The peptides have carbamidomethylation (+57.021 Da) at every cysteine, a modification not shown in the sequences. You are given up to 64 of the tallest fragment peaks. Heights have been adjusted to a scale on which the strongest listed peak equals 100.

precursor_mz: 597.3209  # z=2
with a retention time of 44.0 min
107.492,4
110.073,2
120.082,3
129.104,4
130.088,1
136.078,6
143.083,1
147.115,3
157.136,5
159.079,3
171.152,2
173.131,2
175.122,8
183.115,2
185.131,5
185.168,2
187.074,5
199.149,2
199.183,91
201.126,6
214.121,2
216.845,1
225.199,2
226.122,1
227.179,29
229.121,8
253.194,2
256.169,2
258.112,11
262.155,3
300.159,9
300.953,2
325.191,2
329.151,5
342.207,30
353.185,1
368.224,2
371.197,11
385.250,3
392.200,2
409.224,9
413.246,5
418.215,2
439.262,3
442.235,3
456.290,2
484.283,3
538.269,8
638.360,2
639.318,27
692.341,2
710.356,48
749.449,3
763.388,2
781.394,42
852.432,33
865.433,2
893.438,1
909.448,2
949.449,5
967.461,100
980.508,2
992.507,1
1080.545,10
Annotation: 120.082 immonium F | 143.083 internal AA | 159.079 internal DA-CO | 175.122 y1 | 187.074 internal DA | 199.183 a2 | 201.126 internal LD-CO | 214.121 internal AAA | 227.179 b2 | 229.121 internal LD | 258.112 internal DAA | 262.155 y2 | 300.159 internal LDA | 329.151 internal DAAA | 342.207 b3 | 371.197 internal LDAA | 385.250 a4 | 392.200 y3-NH3 | 409.224 y3 | 413.246 b4 | 456.290 a5 | 484.283 b5 | 538.269 y4 | 638.360 b7-H2O | 639.318 y5 | 692.341 y6-H2O | 710.356 y6 | 763.388 y7-H2O | 781.394 y7 | 852.432 y8 | 949.449 y9-H2O | 967.461 y9 | 1080.545 y10
Suggested sequence: LLDAAATEFSR, confident
Elemental formula: C52H84N14O18
Calculated monoisotopic mass: 1192.6088 Da
Error: +15.4 ppm
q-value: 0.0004
Residues the ladder does not order: none

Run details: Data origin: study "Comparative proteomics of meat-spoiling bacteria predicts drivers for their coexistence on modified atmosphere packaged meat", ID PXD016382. Experimental condition: material: bacterial cells; medium: meat simulation medium; time: exponential growth phase. Proteolysis was carried out with trypsin. Acquired on Q Exactive HF-X with HCD.